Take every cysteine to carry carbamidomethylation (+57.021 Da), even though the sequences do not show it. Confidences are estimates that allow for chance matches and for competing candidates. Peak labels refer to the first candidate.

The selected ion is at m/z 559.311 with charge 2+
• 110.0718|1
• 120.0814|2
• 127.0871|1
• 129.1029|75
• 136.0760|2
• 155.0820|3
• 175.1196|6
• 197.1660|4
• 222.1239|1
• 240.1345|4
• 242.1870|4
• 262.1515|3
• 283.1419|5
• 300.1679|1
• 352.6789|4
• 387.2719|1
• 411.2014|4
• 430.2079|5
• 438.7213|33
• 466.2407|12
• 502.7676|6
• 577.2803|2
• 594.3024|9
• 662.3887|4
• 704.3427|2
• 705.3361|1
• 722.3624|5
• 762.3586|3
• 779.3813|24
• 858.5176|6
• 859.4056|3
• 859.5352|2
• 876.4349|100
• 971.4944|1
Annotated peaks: y1 +R 175.1196 | y2 +S 262.1515 | y4 +GF 466.2407 | y5 +Q 594.3024 | y6 +Q 722.3624 | y7 +G 779.3813 | y8 +P 876.4349 | y8^2+ 438.7213 | y9^2+ +K 502.7676 | b2 +IK 242.1870 | y5-NH3 577.2803 | y6-H2O 704.3427 | y6-NH3 705.3361 | y6-H2O^2+ 352.6789 | y7-NH3 762.3586 | y8-NH3 859.4056 | y8-NH3^2+ 430.2079 | internal PG-CO 127.0871 | internal PG 155.0820 | internal PGQ 283.1419 | internal PGQQ 411.2014 | imm F 120.0814
Match: IKPGQQGFSR
Conf.: high, 99%
Modifications: none; Chemical formula: C49H80N16O14; Theoretical neutral mass: 1116.6040 Da; Share of listed intensity explained: 70%; Cleavages seen: 8 of 9; Source protein: Ena/VASP-like protein (EVL, Q9UI08); Measured neutral mass: 1116.607 Da

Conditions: Organism: Homo sapiens. Precursor fragmentation: HCD.